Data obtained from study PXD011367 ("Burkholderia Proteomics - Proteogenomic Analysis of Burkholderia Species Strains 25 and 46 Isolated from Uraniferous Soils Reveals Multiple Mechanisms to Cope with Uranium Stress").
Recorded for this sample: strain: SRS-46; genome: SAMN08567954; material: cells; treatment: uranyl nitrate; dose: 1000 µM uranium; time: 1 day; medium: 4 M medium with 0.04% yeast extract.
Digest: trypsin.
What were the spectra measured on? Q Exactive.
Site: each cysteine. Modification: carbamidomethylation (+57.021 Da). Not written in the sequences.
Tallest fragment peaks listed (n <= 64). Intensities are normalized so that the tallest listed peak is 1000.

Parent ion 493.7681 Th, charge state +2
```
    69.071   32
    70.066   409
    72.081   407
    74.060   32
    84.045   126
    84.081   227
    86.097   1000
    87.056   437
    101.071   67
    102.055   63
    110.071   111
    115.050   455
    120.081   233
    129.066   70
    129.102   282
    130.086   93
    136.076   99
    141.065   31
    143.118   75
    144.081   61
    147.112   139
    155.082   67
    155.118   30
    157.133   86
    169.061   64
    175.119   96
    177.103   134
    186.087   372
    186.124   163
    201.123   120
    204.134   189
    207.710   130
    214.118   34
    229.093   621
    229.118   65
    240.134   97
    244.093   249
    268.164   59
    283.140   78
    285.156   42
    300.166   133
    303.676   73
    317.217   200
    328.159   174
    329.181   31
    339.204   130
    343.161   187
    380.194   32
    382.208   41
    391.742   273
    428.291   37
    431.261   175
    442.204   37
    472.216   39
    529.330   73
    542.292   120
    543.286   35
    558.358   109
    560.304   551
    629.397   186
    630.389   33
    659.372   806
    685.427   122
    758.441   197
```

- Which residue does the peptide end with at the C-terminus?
  Lysine, K.

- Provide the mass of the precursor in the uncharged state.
  985.522 Da, obtained as 2 × (m/z − 1.00728).

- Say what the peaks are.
  147.112 y1 | 204.134 y2 | 317.217 y3 | 431.261 y4 | 560.304 y5 | 659.372 y6 | 758.441 y7 | 115.050 b1 | 229.093 b2 | 328.159 b3 | 129.102 y1-H2O | 130.086 y1-NH3 | 186.124 y2-H2O | 542.292 y5-H2O | 87.056 a1 | 300.166 a3 | 201.123 VE-CO internal | 214.118 NV internal | 229.118 VE internal | 244.093 EN internal | 285.156 NLG internal | 343.161 VEN internal | 72.081 immonium V | 84.045 immonium E-H2O | 84.081 immonium K-NH3 | 86.097 immonium L/I | 102.055 immonium E

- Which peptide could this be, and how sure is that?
  (+43.01)-ANVVENLGK, 85%; alternatively another sequence or form, 15%

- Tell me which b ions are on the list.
  b1, b2 and b3.